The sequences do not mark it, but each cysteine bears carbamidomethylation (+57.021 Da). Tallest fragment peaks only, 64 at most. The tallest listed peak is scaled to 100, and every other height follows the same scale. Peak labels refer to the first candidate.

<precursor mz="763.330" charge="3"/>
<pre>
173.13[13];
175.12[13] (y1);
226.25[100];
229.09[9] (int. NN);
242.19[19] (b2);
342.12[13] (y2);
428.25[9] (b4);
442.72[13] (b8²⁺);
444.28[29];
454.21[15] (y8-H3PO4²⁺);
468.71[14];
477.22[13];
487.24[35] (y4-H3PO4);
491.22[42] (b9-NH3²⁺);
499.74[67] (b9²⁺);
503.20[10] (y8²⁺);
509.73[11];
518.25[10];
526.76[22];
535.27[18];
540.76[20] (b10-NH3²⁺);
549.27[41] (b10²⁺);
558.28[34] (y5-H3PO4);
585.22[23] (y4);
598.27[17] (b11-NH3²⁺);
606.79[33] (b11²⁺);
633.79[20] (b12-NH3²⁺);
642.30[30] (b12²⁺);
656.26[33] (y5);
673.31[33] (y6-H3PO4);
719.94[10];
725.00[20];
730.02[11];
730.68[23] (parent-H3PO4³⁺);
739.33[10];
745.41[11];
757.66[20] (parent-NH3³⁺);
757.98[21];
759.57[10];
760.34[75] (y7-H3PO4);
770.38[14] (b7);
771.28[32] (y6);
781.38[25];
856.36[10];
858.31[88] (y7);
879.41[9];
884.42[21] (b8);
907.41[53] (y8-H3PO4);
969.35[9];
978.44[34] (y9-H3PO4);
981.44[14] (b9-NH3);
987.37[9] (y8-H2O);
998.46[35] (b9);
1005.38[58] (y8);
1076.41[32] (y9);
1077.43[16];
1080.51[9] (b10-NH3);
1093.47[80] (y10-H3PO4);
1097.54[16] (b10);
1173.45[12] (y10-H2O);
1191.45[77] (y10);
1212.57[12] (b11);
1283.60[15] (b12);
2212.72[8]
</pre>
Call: LKADNNNNNVDAFSDAGWS[+79.9663]R (almost certain)
PTMs: phosphorylation on S19
Chemical formula: C92H139N30O37P
Bonds covered: 14 of 19
Stretches of unproven order: L1-K2, A3-D4, G17-W18

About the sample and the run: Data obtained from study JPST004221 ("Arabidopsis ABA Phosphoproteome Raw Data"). The origin of the sample is Arabidopsis thaliana. Experimental condition: strain: Col-0; genotype: wild type; material: root; treatment: abscisic acid (ABA); dose: 50 µM; time: 0 min; extract: phosphopeptide enrichment (HAMMOC). Digested with trypsin. The instrument in this experiment was Q Exactive; ions were fragmented by HCD.